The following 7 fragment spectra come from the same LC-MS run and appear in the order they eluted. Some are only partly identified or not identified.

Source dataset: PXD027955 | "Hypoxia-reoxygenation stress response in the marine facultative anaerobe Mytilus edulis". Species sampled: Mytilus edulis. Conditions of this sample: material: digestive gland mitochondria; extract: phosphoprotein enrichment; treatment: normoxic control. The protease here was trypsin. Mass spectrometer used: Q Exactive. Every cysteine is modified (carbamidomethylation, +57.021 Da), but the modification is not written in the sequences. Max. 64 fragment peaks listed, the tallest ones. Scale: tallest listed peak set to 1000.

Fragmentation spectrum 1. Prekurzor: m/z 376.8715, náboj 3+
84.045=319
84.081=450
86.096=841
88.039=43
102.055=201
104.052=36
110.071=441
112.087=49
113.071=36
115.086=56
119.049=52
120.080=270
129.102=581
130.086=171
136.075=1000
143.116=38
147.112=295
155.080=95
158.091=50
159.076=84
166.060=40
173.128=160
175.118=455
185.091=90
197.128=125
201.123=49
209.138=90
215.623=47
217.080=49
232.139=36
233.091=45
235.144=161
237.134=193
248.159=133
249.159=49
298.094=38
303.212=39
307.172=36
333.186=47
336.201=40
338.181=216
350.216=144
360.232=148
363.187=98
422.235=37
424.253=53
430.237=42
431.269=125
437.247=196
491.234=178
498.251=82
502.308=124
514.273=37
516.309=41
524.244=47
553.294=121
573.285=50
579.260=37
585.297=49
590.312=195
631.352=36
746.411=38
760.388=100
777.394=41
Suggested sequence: TPGELSPGSKR
Assignment confidence: 55%
Fragment matches:
84.045=319 [imm(E-H2O)]
84.081=450 [imm(K-NH3)]
86.096=841 [imm(L/I)]
88.039=43 [unknown]
102.055=201 [imm(E)]
104.052=36 [unknown]
110.071=441 [unknown]
112.087=49 [imm(R-NH3)]
113.071=36 [unknown]
115.086=56 [unknown]
119.049=52 [unknown]
120.080=270 [unknown]
129.102=581 [unknown]
130.086=171 [unknown]
136.075=1000 [unknown]
143.116=38 [unknown]
147.112=295 [unknown]
155.080=95 [unknown]
158.091=50 [y1-NH3]
159.076=84 [unknown]
166.060=40 [unknown]
173.128=160 [unknown]
175.118=455 [y1]
185.091=90 [unknown]
197.128=125 [unknown]
201.123=49 [unknown]
209.138=90 [unknown]
215.623=47 [y4-NH3++]
217.080=49 [unknown]
232.139=36 [unknown]
233.091=45 [unknown]
235.144=161 [unknown]
237.134=193 [unknown]
248.159=133 [unknown]
249.159=49 [unknown]
298.094=38 [unknown]
303.212=39 [y2]
307.172=36 [y6-H2O++]
333.186=47 [unknown]
336.201=40 [unknown]
338.181=216 [unknown]
350.216=144 [unknown]
360.232=148 [unknown]
363.187=98 [unknown]
422.235=37 [unknown]
424.253=53 [unknown]
430.237=42 [y4-NH3]
431.269=125 [unknown]
437.247=196 [y8++]
491.234=178 [unknown]
498.251=82 [b5]
502.308=124 [unknown]
514.273=37 [y10++]
516.309=41 [unknown]
524.244=47 [unknown]
553.294=121 [unknown]
573.285=50 [unknown]
579.260=37 [unknown]
585.297=49 [b6]
590.312=195 [unknown]
631.352=36 [y6]
746.411=38 [unknown]
760.388=100 [unknown]
777.394=41 [unknown]

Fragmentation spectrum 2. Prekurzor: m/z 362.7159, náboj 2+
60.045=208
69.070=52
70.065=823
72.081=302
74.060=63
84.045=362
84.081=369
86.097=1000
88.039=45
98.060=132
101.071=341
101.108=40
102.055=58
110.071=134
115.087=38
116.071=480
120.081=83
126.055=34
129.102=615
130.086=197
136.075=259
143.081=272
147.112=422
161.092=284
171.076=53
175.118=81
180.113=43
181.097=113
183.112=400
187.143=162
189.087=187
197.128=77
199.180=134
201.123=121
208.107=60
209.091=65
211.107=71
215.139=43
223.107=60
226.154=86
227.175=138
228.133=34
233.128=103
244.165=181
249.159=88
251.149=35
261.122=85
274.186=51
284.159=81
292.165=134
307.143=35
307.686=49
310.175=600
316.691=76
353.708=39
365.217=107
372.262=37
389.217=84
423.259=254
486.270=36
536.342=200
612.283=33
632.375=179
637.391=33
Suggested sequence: not identified

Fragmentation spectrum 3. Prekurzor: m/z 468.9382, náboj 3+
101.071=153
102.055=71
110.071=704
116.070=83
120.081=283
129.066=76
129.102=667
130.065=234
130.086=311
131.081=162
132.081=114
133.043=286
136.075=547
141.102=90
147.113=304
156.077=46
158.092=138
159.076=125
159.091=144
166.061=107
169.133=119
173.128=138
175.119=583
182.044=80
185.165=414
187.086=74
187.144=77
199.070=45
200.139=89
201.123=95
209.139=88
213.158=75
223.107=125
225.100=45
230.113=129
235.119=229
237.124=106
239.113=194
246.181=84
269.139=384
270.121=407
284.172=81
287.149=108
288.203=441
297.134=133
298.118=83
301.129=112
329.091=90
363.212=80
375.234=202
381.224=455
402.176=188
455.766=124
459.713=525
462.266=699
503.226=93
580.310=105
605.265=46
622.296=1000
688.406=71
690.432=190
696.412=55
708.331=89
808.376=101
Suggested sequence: unknown

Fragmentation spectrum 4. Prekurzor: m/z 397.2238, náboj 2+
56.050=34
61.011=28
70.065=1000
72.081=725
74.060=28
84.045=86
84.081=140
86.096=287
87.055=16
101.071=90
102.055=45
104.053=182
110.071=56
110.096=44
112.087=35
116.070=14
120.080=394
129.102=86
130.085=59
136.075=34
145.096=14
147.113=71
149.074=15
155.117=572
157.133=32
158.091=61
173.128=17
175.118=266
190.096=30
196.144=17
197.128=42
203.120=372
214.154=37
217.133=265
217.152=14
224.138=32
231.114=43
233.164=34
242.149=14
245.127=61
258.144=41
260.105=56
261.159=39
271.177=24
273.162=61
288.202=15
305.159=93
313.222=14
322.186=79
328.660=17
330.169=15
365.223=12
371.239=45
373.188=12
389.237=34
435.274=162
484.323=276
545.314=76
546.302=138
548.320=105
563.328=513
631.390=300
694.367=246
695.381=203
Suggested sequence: no confident match

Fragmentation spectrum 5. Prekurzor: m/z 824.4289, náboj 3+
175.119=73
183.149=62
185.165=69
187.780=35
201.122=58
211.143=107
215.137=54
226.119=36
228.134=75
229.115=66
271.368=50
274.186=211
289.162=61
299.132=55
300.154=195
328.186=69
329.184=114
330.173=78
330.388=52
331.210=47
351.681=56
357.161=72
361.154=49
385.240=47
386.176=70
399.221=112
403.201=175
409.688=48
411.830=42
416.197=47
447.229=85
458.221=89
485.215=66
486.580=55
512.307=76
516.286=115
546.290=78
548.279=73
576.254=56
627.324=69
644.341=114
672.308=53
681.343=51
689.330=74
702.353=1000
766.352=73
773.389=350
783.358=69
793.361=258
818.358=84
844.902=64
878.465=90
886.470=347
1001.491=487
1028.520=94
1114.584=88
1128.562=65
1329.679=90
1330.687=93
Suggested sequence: unknown

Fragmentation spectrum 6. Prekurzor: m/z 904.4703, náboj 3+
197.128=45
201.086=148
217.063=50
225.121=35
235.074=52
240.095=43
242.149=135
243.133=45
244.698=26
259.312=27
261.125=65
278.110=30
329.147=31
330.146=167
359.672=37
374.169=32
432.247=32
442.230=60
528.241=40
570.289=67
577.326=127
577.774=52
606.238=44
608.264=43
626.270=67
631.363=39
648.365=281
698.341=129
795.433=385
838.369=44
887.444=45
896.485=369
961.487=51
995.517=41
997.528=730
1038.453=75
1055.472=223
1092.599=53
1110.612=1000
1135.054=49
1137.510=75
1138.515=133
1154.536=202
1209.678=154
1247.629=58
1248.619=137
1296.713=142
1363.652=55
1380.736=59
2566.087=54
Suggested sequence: unassigned

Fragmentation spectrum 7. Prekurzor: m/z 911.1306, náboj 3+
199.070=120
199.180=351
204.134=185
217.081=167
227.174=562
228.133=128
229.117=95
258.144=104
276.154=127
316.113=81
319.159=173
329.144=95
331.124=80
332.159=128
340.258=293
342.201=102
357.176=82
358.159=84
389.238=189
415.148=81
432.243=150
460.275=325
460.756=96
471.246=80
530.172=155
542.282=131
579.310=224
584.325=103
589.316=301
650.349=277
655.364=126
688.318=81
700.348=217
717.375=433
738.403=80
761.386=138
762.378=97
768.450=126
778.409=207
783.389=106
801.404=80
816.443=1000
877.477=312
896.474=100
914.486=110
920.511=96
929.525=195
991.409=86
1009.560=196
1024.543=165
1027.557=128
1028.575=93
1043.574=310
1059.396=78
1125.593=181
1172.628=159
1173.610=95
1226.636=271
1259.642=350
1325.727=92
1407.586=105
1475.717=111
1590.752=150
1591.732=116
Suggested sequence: none found